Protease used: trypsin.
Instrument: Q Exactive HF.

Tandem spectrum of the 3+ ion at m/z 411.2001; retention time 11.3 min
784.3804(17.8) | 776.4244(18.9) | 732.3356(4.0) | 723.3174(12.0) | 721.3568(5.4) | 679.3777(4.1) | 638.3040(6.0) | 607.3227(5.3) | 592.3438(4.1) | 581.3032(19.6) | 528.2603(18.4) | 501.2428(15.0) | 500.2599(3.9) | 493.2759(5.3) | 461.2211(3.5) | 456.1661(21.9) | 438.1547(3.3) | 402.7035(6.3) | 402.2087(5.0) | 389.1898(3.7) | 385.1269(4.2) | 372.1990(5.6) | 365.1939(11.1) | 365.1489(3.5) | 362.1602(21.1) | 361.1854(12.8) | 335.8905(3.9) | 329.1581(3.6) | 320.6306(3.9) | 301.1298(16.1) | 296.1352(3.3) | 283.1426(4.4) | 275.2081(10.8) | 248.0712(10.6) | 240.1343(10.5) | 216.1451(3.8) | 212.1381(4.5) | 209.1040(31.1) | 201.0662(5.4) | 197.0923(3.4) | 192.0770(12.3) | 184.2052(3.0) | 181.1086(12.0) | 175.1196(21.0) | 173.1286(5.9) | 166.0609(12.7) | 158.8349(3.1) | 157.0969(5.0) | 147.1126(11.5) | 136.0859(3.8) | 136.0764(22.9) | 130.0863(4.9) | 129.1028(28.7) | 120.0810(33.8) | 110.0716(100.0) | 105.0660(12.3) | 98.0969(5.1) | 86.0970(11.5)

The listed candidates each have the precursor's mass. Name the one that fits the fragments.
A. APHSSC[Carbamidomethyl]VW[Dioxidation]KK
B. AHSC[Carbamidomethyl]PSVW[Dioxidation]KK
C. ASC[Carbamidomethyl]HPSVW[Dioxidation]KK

Answer: B
Matched b and y ions: 5 for A, 10 for B and 8 for C.

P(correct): 0.90
Labelled peaks: 110.07 -> immonium H; 209.10 -> b2; 129.10 -> y1-H2O; 456.17 -> b4; 776.42 -> y6; 181.11 -> a2; 147.11 -> y1; 275.21 -> y2; 493.28 -> y3; 130.09 -> y1-NH3; 385.13 -> HSC[Carbamidomethyl] internal; 592.34 -> y4; 679.38 -> y5; 320.63 -> b6^2; 438.15 -> b4-H2O; 296.14 -> b3